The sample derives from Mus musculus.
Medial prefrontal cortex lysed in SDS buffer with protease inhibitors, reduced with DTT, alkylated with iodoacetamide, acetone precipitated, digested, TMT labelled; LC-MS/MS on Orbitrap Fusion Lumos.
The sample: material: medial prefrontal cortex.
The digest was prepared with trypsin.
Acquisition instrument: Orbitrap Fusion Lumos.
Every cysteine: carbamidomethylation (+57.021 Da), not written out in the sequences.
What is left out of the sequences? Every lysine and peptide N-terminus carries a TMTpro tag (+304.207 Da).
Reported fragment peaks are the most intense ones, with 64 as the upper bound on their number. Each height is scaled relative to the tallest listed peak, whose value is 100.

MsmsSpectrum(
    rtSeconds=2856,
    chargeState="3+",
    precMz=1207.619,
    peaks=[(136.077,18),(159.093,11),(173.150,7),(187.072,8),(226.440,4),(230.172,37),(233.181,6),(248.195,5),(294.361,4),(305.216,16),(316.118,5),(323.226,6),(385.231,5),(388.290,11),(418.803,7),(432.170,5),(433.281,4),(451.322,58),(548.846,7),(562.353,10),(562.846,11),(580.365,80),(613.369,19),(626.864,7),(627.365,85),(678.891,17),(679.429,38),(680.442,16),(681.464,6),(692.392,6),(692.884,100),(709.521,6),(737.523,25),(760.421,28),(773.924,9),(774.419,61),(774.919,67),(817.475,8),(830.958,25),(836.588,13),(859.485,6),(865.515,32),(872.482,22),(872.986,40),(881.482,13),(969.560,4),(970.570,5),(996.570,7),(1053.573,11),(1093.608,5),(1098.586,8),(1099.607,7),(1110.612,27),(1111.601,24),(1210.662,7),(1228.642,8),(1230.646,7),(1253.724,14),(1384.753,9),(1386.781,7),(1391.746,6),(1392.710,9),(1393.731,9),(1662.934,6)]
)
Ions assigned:
* 451.32 = y1
* 580.37 = y2
* 679.43 = y3
* 865.52 = y4
* 996.57 = y5
* 1053.57 = y6
* 1110.61 = y7
* 737.52 = b1
* 836.59 = b2
* 418.80 = b2(2+)
* 562.85 = b4(2+)
* 1253.72 = b5
* 627.37 = b5(2+)
* 1384.75 = b6
* 692.88 = b6(2+)
* 774.42 = b7(2+)
* 830.96 = b8(2+)
* 881.48 = b9(2+)
* 562.35 = y2-H2O
* 872.48 = b9-H2O(2+)
* 709.52 = a1
* 187.07 = GE internal
* 316.12 = GEE internal
* 432.17 = GGMW internal
* 136.08 = imm(Y)
* 159.09 = imm(W)
* 305.22 = intact tag
* 774.92 = b7(2+) isotope
* 872.99 = b9-H2O(2+) isotope
Call: KVCQEMYLTYGDGEEVGGMWVEK [99%]
Modifications: only the fixed ones
Chemical formula: C142[13C]21H253N31[15N]6O48S3
Explained intensity: 71%
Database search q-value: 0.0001
From protein: Cytoplasmic dynein 1 heavy chain 1 (Dync1h1, Q9JHU4)
Species: Mus musculus